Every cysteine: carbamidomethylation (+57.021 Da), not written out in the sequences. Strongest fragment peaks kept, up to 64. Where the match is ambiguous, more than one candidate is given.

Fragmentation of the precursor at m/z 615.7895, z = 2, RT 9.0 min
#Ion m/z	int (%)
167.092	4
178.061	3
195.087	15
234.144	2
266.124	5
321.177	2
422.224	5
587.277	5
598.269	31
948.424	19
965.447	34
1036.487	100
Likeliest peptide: GHAQENTATSSK
ID confidence: 0.99
Other possibilities: nothing close
PTMs: none | Error: +0.7 ppm | Explained intensity: 85% | Backbone bonds with an ion: 6 of 11 | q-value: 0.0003 | Precursor neutral mass: 1229.564 Da | Residues whose order the peaks leave open: Q4-A8, S11-K12
Peak identities:
167.092 → a2
195.087 → b2
234.144 → y2
266.124 → b3
321.177 → y3
422.224 → y4
587.277 → y11++
948.424 → y9-NH3
965.447 → y9
1036.487 → y10

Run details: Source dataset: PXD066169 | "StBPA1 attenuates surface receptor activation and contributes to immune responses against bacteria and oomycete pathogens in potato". The analysed material came from Solanum tuberosum. Sample conditions: material: recombinant protein (GST-StBPA) in vitro kinase reaction; treatment: MBP-StBAK1 kinase domain. Digested with trypsin. The spectra were recorded on Q Exactive.